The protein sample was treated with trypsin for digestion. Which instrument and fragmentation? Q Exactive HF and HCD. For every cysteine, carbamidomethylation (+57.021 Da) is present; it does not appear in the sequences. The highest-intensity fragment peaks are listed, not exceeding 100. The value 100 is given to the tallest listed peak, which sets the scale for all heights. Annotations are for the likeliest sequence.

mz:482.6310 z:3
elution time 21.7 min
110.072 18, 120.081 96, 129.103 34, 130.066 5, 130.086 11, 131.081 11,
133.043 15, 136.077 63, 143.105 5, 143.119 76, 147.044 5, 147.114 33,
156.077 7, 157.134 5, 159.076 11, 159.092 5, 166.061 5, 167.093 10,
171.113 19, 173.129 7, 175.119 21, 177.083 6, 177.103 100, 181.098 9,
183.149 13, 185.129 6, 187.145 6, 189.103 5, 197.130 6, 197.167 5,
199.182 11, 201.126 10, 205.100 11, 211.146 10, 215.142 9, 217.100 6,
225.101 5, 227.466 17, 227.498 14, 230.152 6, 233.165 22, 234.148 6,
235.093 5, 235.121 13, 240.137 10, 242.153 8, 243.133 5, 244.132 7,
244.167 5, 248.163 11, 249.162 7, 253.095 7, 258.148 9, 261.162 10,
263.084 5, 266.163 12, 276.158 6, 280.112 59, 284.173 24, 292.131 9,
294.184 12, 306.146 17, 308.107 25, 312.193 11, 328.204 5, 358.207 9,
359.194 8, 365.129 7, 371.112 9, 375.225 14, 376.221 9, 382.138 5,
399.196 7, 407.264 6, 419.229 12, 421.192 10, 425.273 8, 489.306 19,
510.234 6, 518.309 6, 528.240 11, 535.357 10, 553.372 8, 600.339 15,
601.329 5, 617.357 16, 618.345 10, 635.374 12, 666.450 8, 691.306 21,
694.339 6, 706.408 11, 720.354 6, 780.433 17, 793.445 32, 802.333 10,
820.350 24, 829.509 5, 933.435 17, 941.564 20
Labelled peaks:
imm(Y)	136.077
y1-H2O	129.103
y1	147.114
y4	489.306
y6	780.433
y5	617.357
y5-NH3	600.339
y1-NH3	130.086
y2	248.163
b5-H2O	535.357
y3	376.221
y3-H2O	358.207
b5	553.372
b6	666.450
y3-NH3	359.194
y2-H2O	230.152
b7	829.509
Candidates, best first:
* KLPLTLYQIQTK | 99%
PTMs: none
Precursor mass error: +4.0 ppm
Intensity explained: 20%
Cleavages seen: 7 of 11
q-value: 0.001
Measured neutral mass: 1444.871 Da
Order not fixed by the main ion series: K1-T5